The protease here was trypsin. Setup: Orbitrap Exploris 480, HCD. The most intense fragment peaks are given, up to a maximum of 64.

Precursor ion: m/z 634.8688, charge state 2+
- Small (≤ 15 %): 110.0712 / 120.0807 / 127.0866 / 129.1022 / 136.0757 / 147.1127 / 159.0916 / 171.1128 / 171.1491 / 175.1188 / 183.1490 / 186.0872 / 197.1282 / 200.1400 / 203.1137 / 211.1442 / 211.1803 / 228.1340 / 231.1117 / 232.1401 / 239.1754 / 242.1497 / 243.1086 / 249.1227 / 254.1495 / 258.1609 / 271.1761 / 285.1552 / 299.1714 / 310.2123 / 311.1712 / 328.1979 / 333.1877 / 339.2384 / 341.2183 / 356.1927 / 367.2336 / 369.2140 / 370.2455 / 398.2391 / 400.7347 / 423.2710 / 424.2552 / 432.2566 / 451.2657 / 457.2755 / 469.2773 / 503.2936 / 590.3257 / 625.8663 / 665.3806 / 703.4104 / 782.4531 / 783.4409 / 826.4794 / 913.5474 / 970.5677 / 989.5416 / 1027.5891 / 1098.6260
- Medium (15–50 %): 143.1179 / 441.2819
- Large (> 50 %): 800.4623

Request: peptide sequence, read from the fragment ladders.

With m/z 634.8688 and charge 2+, the precursor has a neutral mass of 1267.723 Da.

Start at 19.018 (water plus a proton) and follow the y series from the C-terminus:
y1 175.1188: +156.1010 = R
y2 232.1401: +57.0213 = G
y3 333.1877: +101.0476 = T
y4 432.2566: +99.0689 = V
y5 503.2936: +71.0370 = A
y6 590.3257: +87.0321 = S
y7 703.4104: +113.0847 = L/I
y8 800.4623: +97.0519 = P
y9 913.5474: +113.0851 = L/I
y10 970.5677: +57.0203 = G
y11 1027.5891: +57.0214 = G
y12 1098.6260: +71.0369 = A
End of the y ladder to MH+: 170.10 = tentatively A + V, or G + L/I, order unknown

Beginning at a proton (1.007), read the b ions from the N-terminus:
b2 171.1128: +170.1055 = tentatively A + V, or G + L/I, order unknown
b3 242.1497: +71.0369 = A
b4 299.1714: +57.0217 = G
b5 356.1927: +57.0213 = G
b6 469.2773: +113.0846 = L/I

Result: [170.1055]AGGLPLSAVTGR, incomplete where a mass is shown. Each L may be isoleucine.

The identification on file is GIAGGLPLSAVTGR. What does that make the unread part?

- GI: calculated 170.106, observed 170.1055
Total: 1267.725 Da calculated, 1267.723 Da from the precursor.

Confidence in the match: 99%
Annotated peaks: y1 (175.1188), y2 (232.1401), y3 (333.1877), y4 (432.2566), y5 (503.2936), y6 (590.3257), y7 (703.4104), y8 (800.4623), y8 2+ (400.7347), y9 (913.5474), y9 2+ (457.2755), y10 (970.5677), y11 (1027.5891), y12 (1098.6260), b2 (171.1128), b3 (242.1497), b4 (299.1714), b5 (356.1927), b6 (469.2773), y8-H2O (782.4531), y8-NH3 (783.4409), b6-H2O (451.2657), a2 (143.1179), a4 (271.1761), a5 (328.1979), a6 (441.2819), p-H2O 2+ (625.8663), internal-LP-CO (183.1490), internal-AGG (186.0872), internal-LP (211.1442), internal-GGL (228.1340), internal-PLSA (369.2140)